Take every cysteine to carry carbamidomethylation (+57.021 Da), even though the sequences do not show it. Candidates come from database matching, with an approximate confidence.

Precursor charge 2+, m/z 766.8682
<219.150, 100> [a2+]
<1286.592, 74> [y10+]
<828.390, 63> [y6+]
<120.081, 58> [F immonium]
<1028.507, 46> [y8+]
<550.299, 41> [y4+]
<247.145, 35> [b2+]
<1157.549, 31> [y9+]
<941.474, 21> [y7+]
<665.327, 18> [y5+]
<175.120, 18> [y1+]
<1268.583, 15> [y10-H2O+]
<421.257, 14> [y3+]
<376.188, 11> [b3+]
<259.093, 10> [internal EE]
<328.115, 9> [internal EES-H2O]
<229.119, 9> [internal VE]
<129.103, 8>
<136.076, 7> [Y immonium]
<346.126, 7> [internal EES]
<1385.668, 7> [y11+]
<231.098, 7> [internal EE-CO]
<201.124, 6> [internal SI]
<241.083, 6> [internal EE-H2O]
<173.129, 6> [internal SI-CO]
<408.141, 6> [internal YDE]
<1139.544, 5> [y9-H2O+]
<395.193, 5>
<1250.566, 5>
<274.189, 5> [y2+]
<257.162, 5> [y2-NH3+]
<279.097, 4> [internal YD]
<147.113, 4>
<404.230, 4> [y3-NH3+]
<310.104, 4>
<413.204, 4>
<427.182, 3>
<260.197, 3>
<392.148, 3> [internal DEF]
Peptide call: FVEESIYDEFVR (near certain, 99%)
Modifications: none | Elemental formula: C71H101N15O23 | Share of listed intensity explained: 95% | Bonds covered: 11 of 11 | Protein: Aldehyde dehydrogenase 1A1 (ALDH1A1, P00352) | Protein positions: 310-321 | Taxon: Homo sapiens | Precursor neutral mass: 1531.722 Da

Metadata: This one is from Homo sapiens. Conditions of this sample: clinical group: histologically normal; time: fetal; material: liver; extract: basic reversed-phase peptide fractionation; method: basic reversed-phase fractionation, LTQ Orbitrap Elite; fraction: 06. Ion dissociation was performed by HCD.